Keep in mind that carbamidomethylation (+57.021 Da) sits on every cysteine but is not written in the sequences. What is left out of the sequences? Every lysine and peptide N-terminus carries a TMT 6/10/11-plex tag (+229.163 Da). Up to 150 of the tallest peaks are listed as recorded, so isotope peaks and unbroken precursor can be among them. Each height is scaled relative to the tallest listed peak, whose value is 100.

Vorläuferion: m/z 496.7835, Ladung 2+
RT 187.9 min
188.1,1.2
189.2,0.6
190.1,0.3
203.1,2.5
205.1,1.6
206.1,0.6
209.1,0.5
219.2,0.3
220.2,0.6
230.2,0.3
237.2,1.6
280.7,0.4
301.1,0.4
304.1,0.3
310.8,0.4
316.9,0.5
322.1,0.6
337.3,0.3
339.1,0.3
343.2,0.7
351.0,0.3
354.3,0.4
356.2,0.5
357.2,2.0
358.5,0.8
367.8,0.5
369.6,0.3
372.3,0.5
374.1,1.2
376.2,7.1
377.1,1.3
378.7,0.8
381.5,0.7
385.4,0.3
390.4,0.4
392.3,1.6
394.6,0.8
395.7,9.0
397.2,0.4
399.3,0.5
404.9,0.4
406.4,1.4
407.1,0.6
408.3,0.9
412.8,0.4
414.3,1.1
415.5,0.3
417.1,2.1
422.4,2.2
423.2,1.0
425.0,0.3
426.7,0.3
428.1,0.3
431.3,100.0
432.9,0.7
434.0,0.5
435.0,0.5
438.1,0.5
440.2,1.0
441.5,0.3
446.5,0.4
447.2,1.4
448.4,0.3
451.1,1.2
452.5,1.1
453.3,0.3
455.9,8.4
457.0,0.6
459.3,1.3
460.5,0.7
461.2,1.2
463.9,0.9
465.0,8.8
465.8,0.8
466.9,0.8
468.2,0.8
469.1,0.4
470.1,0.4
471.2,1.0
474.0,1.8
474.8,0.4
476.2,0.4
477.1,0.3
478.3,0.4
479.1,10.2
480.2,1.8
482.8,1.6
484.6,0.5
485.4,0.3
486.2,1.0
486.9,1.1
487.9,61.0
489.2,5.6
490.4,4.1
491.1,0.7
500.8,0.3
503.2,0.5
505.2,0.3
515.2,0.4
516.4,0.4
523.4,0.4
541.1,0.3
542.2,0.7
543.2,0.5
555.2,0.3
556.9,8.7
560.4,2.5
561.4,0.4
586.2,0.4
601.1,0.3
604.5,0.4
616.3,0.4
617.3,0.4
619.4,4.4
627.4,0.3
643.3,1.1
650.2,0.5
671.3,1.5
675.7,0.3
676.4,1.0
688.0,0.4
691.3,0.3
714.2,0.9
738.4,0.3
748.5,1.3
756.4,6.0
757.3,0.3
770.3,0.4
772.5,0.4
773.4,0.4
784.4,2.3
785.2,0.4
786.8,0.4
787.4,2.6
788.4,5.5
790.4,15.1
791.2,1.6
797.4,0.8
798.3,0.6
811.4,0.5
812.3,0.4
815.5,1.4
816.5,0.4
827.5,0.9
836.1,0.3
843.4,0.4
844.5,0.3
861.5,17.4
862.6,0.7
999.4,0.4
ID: LFEGNAL [probable, 95%]
Monoisotopic mass: 991.5541 Da; Matched intensity: 29%; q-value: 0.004; Neutral mass: 991.552 Da; Peptide ends: one end was not made by the enzyme; Order taken from the database: L1-F2, G4-N5
Identified fragments: 203.1 (y2); 490.4 (b2); 619.4 (b3); 790.4 (b5); 861.5 (b6); 357.2 (y4-NH3); 487.9 (prec-H2O++); 791.2 (b5 iso1); 862.6 (b6 iso1)

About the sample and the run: Biological source: Rattus norvegicus. Recorded for this sample: strain: Han Wistar (RjHan:WI); time: 12 weeks on diet; diet: CDAA and CSAA animals mixed in one TMT plex. The protease used was trypsin. Peptides were fragmented with CID and the spectra were recorded on Orbitrap Fusion Lumos. Fragments were measured at unit resolution, so match them within 0.5 m/z.